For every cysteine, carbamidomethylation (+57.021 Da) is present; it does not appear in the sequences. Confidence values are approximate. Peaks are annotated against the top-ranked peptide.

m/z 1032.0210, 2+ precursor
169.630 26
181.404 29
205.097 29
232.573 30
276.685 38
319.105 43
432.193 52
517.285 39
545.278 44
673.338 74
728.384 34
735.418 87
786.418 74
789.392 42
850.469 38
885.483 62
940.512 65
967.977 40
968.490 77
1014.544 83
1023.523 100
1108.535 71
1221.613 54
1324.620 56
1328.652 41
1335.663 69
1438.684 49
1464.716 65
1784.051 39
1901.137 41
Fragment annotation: 735.418 = y6, 1108.535 = y9, 1221.613 = y10, 1335.663 = y11, 1464.716 = y12, 789.392 = y13 2+, 967.977 = y17 2+, 728.384 = b7, 1328.652 = b12, 1023.523 = precursor-NH3 2+
Peptide: KAGTQIENIEEDFRDGLK
Confidence: probable, 90%
Calculated mass: 2062.0331 Da | Error: -2.7 ppm | Share of listed intensity explained: 38% | Bond coverage: 7 of 17 | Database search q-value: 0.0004 | Species: Homo sapiens | Neutral mass: 2062.027 Da | Order not fixed by the main ion series: A2-Q5, E10-D12, F13-K18

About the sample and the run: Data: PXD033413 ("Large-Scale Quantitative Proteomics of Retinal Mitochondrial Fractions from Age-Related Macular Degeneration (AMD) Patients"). The sample originates from Homo sapiens. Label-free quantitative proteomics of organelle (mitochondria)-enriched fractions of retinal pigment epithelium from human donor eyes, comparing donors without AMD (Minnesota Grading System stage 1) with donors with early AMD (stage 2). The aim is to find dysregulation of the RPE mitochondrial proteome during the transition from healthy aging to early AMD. Sample details: material: retinal pigment epithelium, organelle-enriched fraction; clinical group: no AMD (Minnesota Grading System stage 1). The peptides result from digestion with trypsin. Analysis was carried out on Orbitrap Fusion Lumos.